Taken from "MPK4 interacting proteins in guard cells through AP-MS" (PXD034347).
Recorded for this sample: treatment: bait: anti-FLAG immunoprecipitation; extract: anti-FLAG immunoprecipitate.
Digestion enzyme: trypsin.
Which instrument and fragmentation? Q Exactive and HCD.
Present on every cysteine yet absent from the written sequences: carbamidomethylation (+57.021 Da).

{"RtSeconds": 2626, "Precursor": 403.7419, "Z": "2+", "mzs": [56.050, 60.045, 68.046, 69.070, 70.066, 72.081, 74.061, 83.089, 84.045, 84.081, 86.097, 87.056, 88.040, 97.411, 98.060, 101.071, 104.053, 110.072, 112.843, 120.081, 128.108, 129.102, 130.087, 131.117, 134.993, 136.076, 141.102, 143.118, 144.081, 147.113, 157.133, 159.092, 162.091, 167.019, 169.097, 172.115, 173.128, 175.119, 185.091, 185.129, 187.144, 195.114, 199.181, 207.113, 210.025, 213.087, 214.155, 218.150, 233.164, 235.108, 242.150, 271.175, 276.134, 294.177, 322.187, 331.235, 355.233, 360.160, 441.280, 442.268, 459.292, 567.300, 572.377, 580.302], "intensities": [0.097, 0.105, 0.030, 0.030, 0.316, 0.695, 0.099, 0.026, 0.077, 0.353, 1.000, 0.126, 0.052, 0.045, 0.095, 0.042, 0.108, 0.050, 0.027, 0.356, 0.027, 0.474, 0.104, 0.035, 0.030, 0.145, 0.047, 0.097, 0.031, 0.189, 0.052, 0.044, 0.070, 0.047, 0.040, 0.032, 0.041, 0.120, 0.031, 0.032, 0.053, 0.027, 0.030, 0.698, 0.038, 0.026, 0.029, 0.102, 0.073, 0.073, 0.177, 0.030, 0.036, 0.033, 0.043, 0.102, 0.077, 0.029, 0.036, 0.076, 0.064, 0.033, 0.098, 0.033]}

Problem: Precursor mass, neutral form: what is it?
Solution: 805.469 Da, i.e. (m/z − 1.00728) × 2.

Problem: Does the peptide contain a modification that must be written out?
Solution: None to report.

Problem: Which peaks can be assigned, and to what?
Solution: 147.113 is y1 +K; 218.150 is y2 +A; 331.235 is y3 +L; 459.292 is y4 +Q; 572.377 is y5 +I; 235.108 is b2 +SF; 129.102 is y1-H2O; 130.087 is y1-NH3; 441.280 is y4-H2O; 442.268 is y4-NH3; 60.045 is a1; 207.113 is a2; 355.233 is int IQL; 84.045 is Imm-Q-NH3; 84.081 is Imm-K-NH3; 86.097 is Imm-L/I; 101.071 is Imm-Q; 120.081 is Imm-F

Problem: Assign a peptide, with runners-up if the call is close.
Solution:
- SFIQLAK: 0.95